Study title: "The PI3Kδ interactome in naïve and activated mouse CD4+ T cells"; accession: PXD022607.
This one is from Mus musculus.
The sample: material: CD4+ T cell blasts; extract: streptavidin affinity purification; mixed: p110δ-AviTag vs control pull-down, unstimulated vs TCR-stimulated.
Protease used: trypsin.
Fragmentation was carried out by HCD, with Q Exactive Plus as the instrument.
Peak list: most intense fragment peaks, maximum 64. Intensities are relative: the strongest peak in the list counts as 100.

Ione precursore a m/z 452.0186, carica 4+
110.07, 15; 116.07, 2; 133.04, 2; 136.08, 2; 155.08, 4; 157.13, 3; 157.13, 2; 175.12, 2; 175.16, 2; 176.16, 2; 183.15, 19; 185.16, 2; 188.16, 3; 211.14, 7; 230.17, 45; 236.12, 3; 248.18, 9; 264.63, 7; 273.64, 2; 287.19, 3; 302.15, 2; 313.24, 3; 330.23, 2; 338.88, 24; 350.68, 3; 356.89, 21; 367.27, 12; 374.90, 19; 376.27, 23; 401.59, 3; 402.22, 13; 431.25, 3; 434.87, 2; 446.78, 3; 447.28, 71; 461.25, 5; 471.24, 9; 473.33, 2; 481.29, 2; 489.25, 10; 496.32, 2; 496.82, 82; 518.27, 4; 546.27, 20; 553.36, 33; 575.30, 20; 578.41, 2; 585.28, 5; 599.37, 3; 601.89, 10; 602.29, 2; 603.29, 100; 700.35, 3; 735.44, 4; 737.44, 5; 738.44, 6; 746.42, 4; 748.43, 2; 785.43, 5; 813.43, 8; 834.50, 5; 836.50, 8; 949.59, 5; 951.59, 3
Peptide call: (tmt)-GDSGGPLVC(cam)K(tmt)K(tmt)
Confidence: 99%
Molecular formula: C70[13C]12H140N17[15N]3O22S; Calculated mass: 1804.0485 Da; Error: -1.8 ppm; Intensity explained: 72%; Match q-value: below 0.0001; Order not shown by the fragments: none
Peaks accounted for: 133.04 imm C(cam); 155.08 GP internal; 183.15 PL-28 internal; 211.14 PL internal; 230.17 tag ion; 287.19 b(1); 367.27 y(2)(2+); 376.27 y(1); 401.59 y(6)(3+); 402.22 b(2); 447.28 y(3)(2+); 461.25 a(3); 471.24 b(3)-18; 489.25 b(3); 496.82 y(4)(2+); 546.27 b(4); 553.36 y(5)(2+); 575.30 a(5); 585.28 b(5)-18; 601.89 y(6)(2+); 603.29 b(5); 700.35 b(6); 785.43 a(7); 813.43 b(7)